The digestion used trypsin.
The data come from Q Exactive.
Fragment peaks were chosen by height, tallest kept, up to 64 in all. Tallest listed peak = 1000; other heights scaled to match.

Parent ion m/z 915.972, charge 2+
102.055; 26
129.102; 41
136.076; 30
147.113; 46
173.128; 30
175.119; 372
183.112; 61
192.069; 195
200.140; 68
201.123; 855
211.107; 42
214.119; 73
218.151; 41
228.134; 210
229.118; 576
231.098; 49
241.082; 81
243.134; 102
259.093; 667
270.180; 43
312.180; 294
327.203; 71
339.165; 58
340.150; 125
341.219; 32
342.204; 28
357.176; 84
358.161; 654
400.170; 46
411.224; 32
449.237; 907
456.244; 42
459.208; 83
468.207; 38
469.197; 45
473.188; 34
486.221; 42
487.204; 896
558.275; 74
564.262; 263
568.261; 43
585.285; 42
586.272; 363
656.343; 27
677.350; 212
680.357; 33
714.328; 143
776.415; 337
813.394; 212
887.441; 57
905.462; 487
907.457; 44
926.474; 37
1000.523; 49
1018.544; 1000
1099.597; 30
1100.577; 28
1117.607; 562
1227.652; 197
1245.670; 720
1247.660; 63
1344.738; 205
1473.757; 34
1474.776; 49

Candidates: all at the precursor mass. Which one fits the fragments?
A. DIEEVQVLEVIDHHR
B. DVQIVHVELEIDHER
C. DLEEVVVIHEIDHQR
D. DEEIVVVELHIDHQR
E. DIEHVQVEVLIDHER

Answer A: DIEEVQVLEVIDHHR. The number of matched b and y ions is 18 for A, 2 for B, 8 for C, 5 for D and 4 for E.

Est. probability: 0.99
Fragment assignments:
- 102.06: imm E
- 175.12: y1
- 200.14: int VQ-CO
- 201.12: a2
- 211.11: b2-H2O
- 228.13: int VQ
- 229.12: b2
- 231.10: int EE-CO
- 241.08: int EE-H2O
- 243.13: int IE
- 259.09: int EE
- 312.18: y2
- 327.20: int VQV
- 339.17: int EVQ-H2O
- 340.15: b3-H2O
- 341.22: int QVL
- 342.20: int VLE
- 357.18: int EVQ
- 358.16: b3
- 449.24: y3
- 456.24: int EVQV
- 459.21: a4
- 469.20: b4-H2O
- 486.22: int EEVQ
- 487.20: b4
- 558.28: a5
- 564.26: y4
- 568.26: b5-H2O
- 586.27: b5
- 677.35: y5
- 714.33: b6
- 776.42: y6
- 813.39: b7
- 887.44: y7-H2O
- 905.46: y7
- 907.46: precursor-NH3 2+
- 926.47: b8
- 1018.54: y8
- 1099.60: y9-H2O
- 1100.58: y9-NH3
- 1117.61: y9
- 1227.65: y10-H2O
- 1245.67: y10
- 1344.74: y11